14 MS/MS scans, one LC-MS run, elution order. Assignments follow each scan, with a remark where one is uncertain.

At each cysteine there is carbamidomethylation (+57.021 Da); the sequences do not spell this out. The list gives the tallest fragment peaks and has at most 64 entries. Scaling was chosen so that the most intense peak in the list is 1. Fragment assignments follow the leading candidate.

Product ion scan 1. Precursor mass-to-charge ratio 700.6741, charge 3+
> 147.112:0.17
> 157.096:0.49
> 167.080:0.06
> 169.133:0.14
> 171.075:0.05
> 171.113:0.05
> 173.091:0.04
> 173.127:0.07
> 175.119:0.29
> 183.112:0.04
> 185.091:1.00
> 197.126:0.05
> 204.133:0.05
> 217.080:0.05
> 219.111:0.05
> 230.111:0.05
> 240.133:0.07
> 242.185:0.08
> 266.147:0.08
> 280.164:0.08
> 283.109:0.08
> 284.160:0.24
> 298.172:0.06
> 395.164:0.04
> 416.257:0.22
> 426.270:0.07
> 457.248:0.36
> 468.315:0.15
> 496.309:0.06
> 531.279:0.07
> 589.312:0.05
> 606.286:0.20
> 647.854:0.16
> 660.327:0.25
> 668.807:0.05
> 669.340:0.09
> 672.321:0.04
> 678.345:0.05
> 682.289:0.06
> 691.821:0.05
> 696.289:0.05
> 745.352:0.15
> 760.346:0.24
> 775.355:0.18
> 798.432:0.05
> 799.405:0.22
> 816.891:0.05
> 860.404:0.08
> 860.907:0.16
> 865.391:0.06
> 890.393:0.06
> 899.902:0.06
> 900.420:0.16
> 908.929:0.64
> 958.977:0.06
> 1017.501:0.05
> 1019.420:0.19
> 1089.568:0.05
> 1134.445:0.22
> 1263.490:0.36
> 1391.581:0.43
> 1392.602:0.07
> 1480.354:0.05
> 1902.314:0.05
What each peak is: y1 +R = 175.12 | y3 +IQ = 416.26 | y4 +D = 531.28 | y4^2+ = 266.15 | y5 +E = 660.33 | y6 +D = 775.36 | y7 +D = 890.39 | y8 +E = 1019.42 | y9 +D = 1134.45 | y10 +E = 1263.49 | y11 +K = 1391.58 | y11^2+ = 696.29 | y12^2+ +K = 760.35 | y13^2+ +I = 816.89 | y14^2+ +S = 860.40 | y15^2+ +P = 908.93 | y15^3+ = 606.29 | b2 +SP = 185.09 | b3 +V = 284.16 | y15-17^2+ = 900.42 | b2-18 = 167.08 | a2 = 157.10 | internal PV-28 = 169.13 | internal PV = 197.13 | internal IK = 242.19 | internal PSI-18 = 280.16 | internal PSI = 298.17 | internal PSIK = 426.27 | y14^2+ iso1 = 860.91
ID: SPVPSIKKEDEDDEDIQR
Estimated confidence: 99%

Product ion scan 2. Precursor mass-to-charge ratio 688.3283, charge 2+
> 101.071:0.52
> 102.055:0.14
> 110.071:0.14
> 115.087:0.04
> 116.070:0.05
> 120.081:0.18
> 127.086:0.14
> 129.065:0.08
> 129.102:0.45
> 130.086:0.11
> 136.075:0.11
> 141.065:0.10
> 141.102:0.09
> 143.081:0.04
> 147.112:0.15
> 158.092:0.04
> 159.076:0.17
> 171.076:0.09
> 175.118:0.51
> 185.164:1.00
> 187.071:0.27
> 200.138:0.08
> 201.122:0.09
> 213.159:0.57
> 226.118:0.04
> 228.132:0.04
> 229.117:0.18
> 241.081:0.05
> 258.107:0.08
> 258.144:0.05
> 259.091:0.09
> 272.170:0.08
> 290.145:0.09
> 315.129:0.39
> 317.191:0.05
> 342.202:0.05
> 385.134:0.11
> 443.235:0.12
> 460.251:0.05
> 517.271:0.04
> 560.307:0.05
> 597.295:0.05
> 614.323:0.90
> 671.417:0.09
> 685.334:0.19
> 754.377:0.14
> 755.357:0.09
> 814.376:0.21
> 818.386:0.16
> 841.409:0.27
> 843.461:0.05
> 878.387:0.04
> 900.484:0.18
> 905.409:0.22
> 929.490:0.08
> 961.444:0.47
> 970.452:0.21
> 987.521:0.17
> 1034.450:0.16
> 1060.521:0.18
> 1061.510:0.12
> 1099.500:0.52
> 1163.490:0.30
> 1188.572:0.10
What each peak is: y1 +R = 175.12 | y2 +D = 290.15 | y4 +GI = 460.25 | y5 +G = 517.27 | y6 +P = 614.32 | y8 +GM(ox) = 818.39 | y9 +S = 905.41 | y10 +E = 1034.45 | y11 +E = 1163.49 | b2 +IV = 213.16 | b3 +E = 342.20 | y1-17 = 158.09 | y8-64 = 754.38 | y9-64 = 841.41 | y10-64 = 970.45 | y11-64 = 1099.50 | b6-18 = 597.30 | a2 = 185.16 | internal GGI = 228.13 | immonium E = 102.06
ID: IVEESGM(ox)PGGIDR
Estimated confidence: 99%

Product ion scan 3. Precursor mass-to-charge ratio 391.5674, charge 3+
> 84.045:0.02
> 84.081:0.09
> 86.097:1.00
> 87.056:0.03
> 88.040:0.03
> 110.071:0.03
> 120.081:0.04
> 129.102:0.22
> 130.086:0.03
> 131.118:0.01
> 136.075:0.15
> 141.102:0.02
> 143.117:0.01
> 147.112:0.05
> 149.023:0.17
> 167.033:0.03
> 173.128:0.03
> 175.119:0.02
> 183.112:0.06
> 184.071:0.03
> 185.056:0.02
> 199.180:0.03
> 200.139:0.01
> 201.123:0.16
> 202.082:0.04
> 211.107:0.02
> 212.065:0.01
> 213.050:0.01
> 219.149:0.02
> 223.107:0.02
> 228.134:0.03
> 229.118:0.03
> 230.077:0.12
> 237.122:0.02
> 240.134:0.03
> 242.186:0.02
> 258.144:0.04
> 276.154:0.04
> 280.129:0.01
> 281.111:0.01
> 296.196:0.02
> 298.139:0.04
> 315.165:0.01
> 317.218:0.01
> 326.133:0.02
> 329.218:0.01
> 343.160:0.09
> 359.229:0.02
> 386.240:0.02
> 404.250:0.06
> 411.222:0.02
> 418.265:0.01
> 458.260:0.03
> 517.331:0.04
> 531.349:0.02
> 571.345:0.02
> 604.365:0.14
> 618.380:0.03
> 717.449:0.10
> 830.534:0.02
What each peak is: y1 +K = 147.11 | y2 +E = 276.15 | y3 +K = 404.25 | y4 +I = 517.33 | y5 +S = 604.37 | y6 +I = 717.45 | y6^2+ = 359.23 | y7 +I = 830.53 | b2 +LN = 228.13 | b3 +D = 343.16 | y1-18 = 129.10 | y1-17 = 130.09 | y2-18 = 258.14 | y3-18 = 386.24 | b2-17 = 211.11 | b3-17 = 326.13 | a2 = 200.14 | a3 = 315.17 | internal IS-28 = 173.13 | internal IS-18 = 183.11 | internal IS = 201.12 | internal ND-28 = 202.08 | internal DI = 229.12 | internal ND = 230.08 | internal IK = 242.19 | internal SIK = 329.22 | internal SIKE = 458.26 | immonium E-18 = 84.05 | immonium K-17 = 84.08 | immonium L/I = 86.10 | immonium N = 87.06 | immonium D = 88.04
ID: LNDIISIKEK
Estimated confidence: 99%

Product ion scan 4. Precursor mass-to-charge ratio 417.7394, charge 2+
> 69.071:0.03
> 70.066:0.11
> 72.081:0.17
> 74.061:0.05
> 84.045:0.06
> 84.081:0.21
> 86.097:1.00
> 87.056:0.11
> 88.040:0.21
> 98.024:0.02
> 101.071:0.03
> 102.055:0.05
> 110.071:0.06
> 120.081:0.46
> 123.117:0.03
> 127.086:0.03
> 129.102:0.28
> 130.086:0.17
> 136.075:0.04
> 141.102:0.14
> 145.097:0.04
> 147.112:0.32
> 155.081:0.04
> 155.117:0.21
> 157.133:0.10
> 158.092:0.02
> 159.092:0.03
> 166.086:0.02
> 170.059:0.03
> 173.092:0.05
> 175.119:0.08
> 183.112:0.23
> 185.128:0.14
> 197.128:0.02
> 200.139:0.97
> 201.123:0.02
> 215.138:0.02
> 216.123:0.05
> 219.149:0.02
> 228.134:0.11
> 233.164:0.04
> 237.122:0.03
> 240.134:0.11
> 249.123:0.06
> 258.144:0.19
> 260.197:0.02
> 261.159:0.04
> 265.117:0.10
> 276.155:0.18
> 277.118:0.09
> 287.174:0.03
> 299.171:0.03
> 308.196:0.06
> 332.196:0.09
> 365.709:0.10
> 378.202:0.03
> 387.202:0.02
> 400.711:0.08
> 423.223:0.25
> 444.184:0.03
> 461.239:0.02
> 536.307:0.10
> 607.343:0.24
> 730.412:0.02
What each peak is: y1 +K = 147.11 | y2 +E = 276.16 | y3 +F = 423.22 | y4 +L = 536.31 | y5 +A = 607.34 | b2 +NI = 228.13 | b3 +A = 299.17 | y1-18 = 129.10 | y1-17 = 130.09 | y2-18 = 258.14 | a1 = 87.06 | a2 = 200.14 | internal IA-28 = 157.13 | internal IA = 185.13 | internal LF-28 = 233.16 | internal FE-28 = 249.12 | internal LF = 261.16 | internal FE = 277.12 | internal ALF = 332.20 | internal ALFE = 461.24 | immonium E-18 = 84.05 | immonium K-17 = 84.08 | immonium L/I = 86.10 | immonium E = 102.06 | immonium F = 120.08
ID: NIALFEK
Estimated confidence: 99%

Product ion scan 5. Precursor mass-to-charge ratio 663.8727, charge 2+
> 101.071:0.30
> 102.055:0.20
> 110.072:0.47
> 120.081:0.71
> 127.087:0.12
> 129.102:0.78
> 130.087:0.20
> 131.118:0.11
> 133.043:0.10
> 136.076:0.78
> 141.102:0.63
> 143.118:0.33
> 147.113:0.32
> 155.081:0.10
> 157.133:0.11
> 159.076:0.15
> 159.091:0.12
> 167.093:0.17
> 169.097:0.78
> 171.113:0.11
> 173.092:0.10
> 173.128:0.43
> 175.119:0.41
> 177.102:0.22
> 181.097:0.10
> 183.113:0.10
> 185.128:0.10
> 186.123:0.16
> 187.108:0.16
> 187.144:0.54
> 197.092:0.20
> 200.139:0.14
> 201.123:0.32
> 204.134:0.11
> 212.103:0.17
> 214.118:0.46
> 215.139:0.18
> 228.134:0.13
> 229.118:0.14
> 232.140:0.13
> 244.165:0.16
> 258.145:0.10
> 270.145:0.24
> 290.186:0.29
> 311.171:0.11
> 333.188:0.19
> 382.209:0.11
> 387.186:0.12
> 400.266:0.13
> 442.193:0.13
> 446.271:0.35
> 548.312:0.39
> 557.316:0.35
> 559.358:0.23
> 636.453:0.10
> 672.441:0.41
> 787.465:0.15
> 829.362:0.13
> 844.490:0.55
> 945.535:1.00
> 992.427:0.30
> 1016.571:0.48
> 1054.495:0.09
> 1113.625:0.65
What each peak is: y1 +R = 175.12 | y2 +G = 232.14 | y3 +T = 333.19 | y4 +L = 446.27 | y5 +I = 559.36 | y6 +L = 672.44 | y7 +D = 787.47 | y8 +G = 844.49 | y9 +T = 945.54 | y10 +A = 1016.57 | y11 +P = 1113.63 | y11^2+ = 557.32 | b2 +VN = 214.12 | b3 +P = 311.17 | b4 +A = 382.21 | y11-18^2+ = 548.31 | b2-17 = 197.09 | a2 = 186.12 | internal PAT = 270.15 | internal TGDL = 387.19 | internal PATGD = 442.19
ID: VNPATGDLILTGR
Estimated confidence: 99%

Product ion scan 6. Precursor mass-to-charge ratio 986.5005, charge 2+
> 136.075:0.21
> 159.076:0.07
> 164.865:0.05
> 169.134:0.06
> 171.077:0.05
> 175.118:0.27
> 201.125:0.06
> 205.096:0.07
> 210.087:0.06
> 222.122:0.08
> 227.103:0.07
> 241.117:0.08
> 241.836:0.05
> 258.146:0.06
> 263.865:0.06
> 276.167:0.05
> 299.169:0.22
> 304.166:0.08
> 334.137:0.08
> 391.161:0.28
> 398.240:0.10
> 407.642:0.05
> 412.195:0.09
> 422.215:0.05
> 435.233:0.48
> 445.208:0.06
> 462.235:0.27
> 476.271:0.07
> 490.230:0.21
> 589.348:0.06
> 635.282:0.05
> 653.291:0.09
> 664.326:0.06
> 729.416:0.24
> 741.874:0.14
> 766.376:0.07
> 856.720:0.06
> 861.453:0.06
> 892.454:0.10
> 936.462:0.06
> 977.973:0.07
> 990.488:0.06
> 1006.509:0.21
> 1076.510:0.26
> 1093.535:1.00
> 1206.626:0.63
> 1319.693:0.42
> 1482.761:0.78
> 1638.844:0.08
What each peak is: y1 +R = 175.12 | y3 +PY = 435.23 | y7 = 892.45 | y8 +N = 1006.51 | y9 +S = 1093.54 | y10 +I = 1206.63 | y11 +L = 1319.69 | y12 +Y = 1482.76 | y12^2+ = 741.87 | y14 +GV = 1638.84 | b3 +GEF = 334.14 | b4 +G = 391.16 | b5 +V = 490.23 | b6 +Y = 653.29 | b7 +L = 766.38 | y9-17 = 1076.51 | b6-18 = 635.28 | b8-18 = 861.45 | a2 = 159.08 | a5 = 462.24 | precursor-17^2+ = 977.97 | internal IS = 201.13 | internal FG = 205.10 | internal FGV = 304.17 | immonium Y = 136.08
ID: GEFGVYLISNNTNKPYR
Estimated confidence: 99%

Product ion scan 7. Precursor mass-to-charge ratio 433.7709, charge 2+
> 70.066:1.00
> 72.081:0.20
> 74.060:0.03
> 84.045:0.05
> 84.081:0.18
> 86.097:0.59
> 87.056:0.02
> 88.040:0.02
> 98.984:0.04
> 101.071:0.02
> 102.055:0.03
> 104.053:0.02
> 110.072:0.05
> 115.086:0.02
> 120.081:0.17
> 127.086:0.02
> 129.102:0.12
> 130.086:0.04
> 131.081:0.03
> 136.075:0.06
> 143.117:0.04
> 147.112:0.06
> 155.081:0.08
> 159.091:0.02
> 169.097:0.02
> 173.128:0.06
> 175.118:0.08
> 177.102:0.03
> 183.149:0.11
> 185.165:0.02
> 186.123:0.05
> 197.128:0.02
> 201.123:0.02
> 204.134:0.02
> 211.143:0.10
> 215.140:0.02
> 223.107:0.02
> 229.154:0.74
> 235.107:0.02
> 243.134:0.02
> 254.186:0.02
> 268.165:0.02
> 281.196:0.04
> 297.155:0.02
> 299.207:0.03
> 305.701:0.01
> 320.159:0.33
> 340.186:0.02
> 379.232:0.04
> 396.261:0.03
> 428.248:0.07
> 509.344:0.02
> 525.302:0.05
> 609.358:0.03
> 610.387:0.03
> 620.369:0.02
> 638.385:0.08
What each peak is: y2 +PL = 229.15 | b2 +GK = 186.12 | b3 +L = 299.21 | b4 +E = 428.25 | b5 +P = 525.30 | b6 +L = 638.39 | y2-18 = 211.14 | b2-17 = 169.10 | b3-18 = 281.20 | b6-18 = 620.37 | a6 = 610.39 | internal LE-28 = 215.14 | internal LE = 243.13 | internal LEP = 340.19 | immonium P = 70.07 | immonium E-18 = 84.05 | immonium K-17 = 84.08 | immonium L/I = 86.10 | immonium E = 102.06
ID: GKLEPLPL
Estimated confidence: 98%

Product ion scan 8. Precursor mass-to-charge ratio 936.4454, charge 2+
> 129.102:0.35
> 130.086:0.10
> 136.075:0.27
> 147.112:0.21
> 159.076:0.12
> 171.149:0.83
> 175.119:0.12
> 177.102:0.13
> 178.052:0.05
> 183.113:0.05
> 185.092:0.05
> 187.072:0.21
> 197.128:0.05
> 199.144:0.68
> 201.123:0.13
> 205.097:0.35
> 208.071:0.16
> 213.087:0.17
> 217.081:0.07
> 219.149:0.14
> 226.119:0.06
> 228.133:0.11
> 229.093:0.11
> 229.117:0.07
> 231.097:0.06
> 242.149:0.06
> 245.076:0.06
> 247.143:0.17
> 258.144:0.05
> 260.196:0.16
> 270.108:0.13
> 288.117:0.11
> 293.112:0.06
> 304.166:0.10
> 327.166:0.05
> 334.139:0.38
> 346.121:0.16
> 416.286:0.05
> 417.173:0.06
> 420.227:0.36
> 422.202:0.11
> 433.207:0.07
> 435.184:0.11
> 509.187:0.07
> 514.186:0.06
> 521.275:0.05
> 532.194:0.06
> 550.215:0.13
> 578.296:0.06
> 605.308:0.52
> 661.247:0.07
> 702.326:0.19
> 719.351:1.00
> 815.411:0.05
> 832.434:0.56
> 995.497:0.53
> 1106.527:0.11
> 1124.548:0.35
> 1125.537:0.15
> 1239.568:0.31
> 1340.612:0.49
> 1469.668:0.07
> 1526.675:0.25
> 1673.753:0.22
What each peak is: y1 +K = 147.11 | y2 +L = 260.20 | y3 +C = 420.23 | y5 +GQ = 605.31 | y6 +N = 719.35 | y7 +I = 832.43 | y8 +Y = 995.50 | y9 +E = 1124.55 | y10 +D = 1239.57 | y11 +T = 1340.61 | y12 +E = 1469.67 | y13 +G = 1526.68 | y14 +F = 1673.75 | b2 +VV = 199.14 | y1-18 = 129.10 | y1-17 = 130.09 | y6-17 = 702.33 | y7-17 = 815.41 | y9-18 = 1106.53 | a2 = 171.15 | internal GE-28 = 159.08 | internal FG-28 = 177.10 | internal GE = 187.07 | internal FG = 205.10 | internal ET-18 = 213.09 | internal TD = 217.08 | internal VF-28 = 219.15 | internal IN = 228.13 | internal ET = 231.10 | internal DE = 245.08 | internal VF = 247.14 | internal GET-18 = 270.11 | internal GET = 288.12 | internal EY = 293.11 | internal VFG = 304.17 | internal FGE = 334.14 | internal VFGE = 433.21 | internal FGET = 435.18 | internal TDEY = 509.19 | immonium Y = 136.08
ID: VVFGETDEYINGQCLK
Estimated confidence: 99%

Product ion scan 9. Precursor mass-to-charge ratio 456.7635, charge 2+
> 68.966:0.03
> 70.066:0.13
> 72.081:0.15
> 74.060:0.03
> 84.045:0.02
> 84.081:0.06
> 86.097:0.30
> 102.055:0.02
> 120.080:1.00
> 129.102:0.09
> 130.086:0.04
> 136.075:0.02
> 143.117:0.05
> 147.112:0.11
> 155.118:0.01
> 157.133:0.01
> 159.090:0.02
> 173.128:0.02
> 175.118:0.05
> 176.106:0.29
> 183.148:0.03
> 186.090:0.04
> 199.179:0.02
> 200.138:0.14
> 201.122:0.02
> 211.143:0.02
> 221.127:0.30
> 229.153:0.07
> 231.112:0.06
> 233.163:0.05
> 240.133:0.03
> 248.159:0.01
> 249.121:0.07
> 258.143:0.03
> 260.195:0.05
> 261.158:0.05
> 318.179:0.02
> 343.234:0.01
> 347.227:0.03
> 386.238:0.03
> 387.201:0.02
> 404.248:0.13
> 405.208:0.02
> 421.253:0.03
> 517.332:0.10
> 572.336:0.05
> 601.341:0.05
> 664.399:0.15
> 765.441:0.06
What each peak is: y1 +K = 147.11 | y2 +L = 260.20 | y3 +S = 347.23 | y4 +G = 404.25 | y5 +L = 517.33 | y6 +F = 664.40 | y7 +T = 765.44 | b2 +FT = 249.12 | y1-18 = 129.10 | y1-17 = 130.09 | y4-18 = 386.24 | b2-18 = 231.11 | a2 = 221.13 | internal SL-28 = 173.13 | internal SL = 201.12 | internal FL-28 = 233.16 | internal LGS-18 = 240.13 | internal LGS = 258.14 | internal FL = 261.16 | internal FLG = 318.18 | internal FLGS = 405.21 | immonium T = 74.06 | immonium K-17 = 84.08 | immonium L/I = 86.10 | immonium F = 120.08
ID: FTFLGSLK
Estimated confidence: 99%

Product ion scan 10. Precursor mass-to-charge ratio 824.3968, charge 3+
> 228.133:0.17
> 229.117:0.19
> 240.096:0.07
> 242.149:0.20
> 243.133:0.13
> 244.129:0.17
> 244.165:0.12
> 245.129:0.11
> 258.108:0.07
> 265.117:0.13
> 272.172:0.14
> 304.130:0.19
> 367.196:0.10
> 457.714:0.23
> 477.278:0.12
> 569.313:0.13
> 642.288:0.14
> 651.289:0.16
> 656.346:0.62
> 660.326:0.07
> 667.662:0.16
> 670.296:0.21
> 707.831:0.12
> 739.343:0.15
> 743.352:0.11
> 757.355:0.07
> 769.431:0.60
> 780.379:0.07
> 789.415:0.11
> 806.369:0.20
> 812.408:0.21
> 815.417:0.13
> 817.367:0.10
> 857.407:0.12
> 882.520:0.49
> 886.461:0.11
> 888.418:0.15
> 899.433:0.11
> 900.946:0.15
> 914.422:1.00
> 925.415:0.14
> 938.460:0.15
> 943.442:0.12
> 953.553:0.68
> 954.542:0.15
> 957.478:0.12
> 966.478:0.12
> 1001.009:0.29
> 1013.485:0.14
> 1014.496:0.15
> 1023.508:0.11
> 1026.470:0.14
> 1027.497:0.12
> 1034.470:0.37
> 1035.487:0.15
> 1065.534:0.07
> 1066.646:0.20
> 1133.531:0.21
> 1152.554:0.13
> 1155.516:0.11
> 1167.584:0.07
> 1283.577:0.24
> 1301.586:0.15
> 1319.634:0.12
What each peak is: y9 = 1034.47 | y10 +V = 1133.53 | y11 +W = 1319.63 | y11^2+ = 660.33 | b8 = 812.41 | b10 +PG = 966.48 | b11 +W = 1152.55 | y6-17 = 743.35 | y11-18 = 1301.59
ID: VPTASEVQPGWWVGGCYAHELK
Estimated confidence: 60%

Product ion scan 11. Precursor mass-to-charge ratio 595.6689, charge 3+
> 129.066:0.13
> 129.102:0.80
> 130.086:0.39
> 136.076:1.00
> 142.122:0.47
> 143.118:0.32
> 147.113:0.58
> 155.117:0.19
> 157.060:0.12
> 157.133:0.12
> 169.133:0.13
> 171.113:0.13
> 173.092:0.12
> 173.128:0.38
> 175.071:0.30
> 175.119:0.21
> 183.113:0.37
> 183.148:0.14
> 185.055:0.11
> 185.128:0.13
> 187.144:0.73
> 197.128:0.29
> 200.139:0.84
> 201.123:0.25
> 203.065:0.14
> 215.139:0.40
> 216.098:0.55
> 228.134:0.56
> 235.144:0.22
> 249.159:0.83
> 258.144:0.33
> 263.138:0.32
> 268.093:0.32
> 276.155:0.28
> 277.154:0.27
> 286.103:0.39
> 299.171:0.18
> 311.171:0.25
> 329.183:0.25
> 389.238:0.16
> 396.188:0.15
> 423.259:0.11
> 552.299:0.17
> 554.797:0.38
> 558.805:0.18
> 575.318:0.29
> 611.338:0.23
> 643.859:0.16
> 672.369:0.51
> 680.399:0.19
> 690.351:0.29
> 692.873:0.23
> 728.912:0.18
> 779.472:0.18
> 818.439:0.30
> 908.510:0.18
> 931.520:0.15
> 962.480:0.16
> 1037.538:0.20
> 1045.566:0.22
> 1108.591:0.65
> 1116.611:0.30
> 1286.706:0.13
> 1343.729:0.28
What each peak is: y1 +K = 147.11 | y2 +E = 276.16 | y3 +L = 389.24 | y4 +W = 575.32 | y5 +D = 690.35 | y6 +K = 818.44 | y7 +L = 931.52 | y8 +N = 1045.57 | y9 +A = 1116.61 | y9^2+ = 558.81 | y11 +GL = 1286.71 | y11^2+ = 643.86 | y12 +G = 1343.73 | y12^2+ = 672.37 | y13^2+ +L = 728.91 | b2 +IT = 215.14 | b3 +N = 329.18 | y1-18 = 129.10 | y1-17 = 130.09 | y2-18 = 258.14 | b2-18 = 197.13 | b3-18 = 311.17 | a2 = 187.14 | internal LGG = 228.13 | internal LAN = 299.17
ID: ITNLGGLANLKDWLEK
Estimated confidence: 99%
Another precursor seems to contribute: DSTVYIAEEVKEYLK [z=3] - b2 = 203.07 | y3 = 423.26 | y4 = 552.30 | y5 = 680.40 | y7 = 908.51 | y9 = 1108.59

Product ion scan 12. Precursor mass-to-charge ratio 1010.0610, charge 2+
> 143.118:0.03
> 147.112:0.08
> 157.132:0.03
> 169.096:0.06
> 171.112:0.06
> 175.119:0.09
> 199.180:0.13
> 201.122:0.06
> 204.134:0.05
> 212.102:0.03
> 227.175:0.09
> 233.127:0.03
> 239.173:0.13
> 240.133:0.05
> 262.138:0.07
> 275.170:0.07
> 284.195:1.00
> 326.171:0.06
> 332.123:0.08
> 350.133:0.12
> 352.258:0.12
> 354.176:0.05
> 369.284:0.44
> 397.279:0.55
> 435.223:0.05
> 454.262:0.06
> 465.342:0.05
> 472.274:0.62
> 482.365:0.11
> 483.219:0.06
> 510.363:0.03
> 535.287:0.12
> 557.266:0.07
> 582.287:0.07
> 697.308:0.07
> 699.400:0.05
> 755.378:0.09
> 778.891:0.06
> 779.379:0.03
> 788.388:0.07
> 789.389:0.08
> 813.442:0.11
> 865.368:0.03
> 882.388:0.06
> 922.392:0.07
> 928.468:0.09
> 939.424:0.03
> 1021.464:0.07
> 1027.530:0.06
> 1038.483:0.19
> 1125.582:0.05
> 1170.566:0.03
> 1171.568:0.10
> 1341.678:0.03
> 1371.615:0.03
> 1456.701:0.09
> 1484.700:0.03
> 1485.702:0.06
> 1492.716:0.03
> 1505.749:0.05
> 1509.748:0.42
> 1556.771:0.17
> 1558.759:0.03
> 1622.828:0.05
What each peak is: y1 +K = 147.11 | y2 +D = 262.14 | y4 +PL = 472.27 | y7 +AGV = 699.40 | y8 +N = 813.44 | y9 +D = 928.47 | y10 +V = 1027.53 | y15 = 1509.75 | y15^2+ = 755.38 | y16 +I = 1622.83 | b2 +LG = 171.11 | b3 +L = 284.20 | b4 +I = 397.28 | b5 +I = 510.36 | y4-18 = 454.26 | y15-17 = 1492.72 | a2 = 143.12 | a4 = 369.28 | a5 = 482.37 | internal PA = 169.10 | internal LI-28 = 199.18 | internal LI = 227.18 | internal PAA = 240.13 | internal PLD = 326.17 | internal PAAN = 354.18 | internal PAANE = 483.22 | internal PAANEV = 582.29
ID: LGLIIPAANEVDNAGVPLDK
Estimated confidence: 99%

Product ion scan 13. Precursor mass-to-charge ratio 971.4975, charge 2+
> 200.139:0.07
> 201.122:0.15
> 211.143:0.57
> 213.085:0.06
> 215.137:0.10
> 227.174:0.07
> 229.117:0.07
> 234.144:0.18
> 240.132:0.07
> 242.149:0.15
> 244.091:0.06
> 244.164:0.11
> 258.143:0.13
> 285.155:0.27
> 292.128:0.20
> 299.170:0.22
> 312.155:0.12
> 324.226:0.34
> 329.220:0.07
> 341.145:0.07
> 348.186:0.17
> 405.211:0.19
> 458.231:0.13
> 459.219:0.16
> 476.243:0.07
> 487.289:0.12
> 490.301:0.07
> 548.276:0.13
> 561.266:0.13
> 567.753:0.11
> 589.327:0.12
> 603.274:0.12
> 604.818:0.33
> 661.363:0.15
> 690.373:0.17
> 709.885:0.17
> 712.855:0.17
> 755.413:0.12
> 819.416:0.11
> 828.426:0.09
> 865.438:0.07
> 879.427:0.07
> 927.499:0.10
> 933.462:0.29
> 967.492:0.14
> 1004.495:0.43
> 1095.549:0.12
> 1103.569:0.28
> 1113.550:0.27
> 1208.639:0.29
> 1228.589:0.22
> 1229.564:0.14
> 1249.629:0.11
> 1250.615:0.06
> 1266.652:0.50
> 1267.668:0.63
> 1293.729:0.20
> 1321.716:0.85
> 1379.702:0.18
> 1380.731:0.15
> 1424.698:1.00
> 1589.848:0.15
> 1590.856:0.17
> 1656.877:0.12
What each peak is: y6 = 828.43 | y7 +V = 927.50 | y9 +GE = 1113.55 | y10 +D = 1228.59 | y12 +PV = 1424.70 | y12^2+ = 712.86 | b2 +LL = 227.17 | y9-18 = 1095.55 | y9-18^2+ = 548.28
ID: LLSGFPVDGEVLETFYR
Estimated confidence: 90%
Another precursor seems to contribute: NALQTARPDQLLPLLYVANETLQNSK [z=3] - y2 = 234.14 | b3 = 299.17 | y3 = 348.19 | y4 = 476.24 | y5 = 589.33 | y6 = 690.37 | b7 = 755.41 | y7 = 819.42 | y8 = 933.46 | b9 = 967.49 | y9 = 1004.50 | y10 = 1103.57 | b11 = 1208.64 | b12 = 1321.72 | y14 = 1589.85

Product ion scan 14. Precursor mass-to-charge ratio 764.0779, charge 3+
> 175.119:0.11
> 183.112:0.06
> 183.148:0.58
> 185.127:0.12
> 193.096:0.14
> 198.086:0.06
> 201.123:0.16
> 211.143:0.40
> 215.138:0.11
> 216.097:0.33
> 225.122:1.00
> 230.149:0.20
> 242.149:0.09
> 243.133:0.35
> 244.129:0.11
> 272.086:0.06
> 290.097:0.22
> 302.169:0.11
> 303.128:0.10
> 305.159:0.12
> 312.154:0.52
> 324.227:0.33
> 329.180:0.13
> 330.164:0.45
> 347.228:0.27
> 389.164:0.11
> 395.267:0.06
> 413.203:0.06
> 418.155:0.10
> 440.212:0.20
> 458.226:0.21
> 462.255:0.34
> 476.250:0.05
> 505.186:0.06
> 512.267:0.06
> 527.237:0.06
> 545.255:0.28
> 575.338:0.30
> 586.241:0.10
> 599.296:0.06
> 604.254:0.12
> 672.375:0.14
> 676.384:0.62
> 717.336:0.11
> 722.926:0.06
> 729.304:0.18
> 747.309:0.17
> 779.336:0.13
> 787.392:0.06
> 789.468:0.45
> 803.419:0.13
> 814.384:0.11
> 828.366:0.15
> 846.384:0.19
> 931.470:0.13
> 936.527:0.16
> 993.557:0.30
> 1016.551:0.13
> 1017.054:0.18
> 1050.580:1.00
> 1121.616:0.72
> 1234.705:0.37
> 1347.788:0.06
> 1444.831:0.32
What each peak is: y3 +TVK = 347.23 | y4 +D = 462.26 | y5 +L = 575.34 | y6 +T = 676.38 | y7 +I = 789.47 | y8 +F = 936.53 | y9 +G = 993.56 | y10 +G = 1050.58 | y11 +A = 1121.62 | y12 +L = 1234.71 | y13 +I = 1347.79 | y14 +P = 1444.83 | y14^2+ = 722.93 | b2 +(ac)-SL = 243.13 | b3 +S = 330.16 | b4 +Q = 458.23 | b5 +S = 545.26 | b7 +SD = 747.31 | b8 +V = 846.38 | b2-18 = 225.12 | b3-18 = 312.15 | b4-18 = 440.21 | b5-18 = 527.24 | b7-18 = 729.30 | b8-18 = 828.37 | a2 = 215.14 | a3 = 302.17 | internal LS-18 = 183.11 | internal PI-28 = 183.15 | internal LA = 185.13 | internal SQ-18 = 198.09 | internal LS = 201.12 | internal PI = 211.14 | internal SQ = 216.10 | internal LAG = 242.15 | internal SSD-18 = 272.09 | internal SSD = 290.10 | internal SQS = 303.13 | internal PIL = 324.23 | internal LSQ = 329.18 | internal SSDV = 389.16 | internal PILA = 395.27 | internal QSSD = 418.16
ID: (ac)-SLSQSSDVPILAGGFITLDTVK
Estimated confidence: 99%

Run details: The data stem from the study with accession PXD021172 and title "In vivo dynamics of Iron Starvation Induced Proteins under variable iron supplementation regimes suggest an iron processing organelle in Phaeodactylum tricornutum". The biological source of the sample is Phaeodactylum tricornutum. Sample conditions: material: cells. enzyme=trypsin. The instrument was Q Exactive Plus.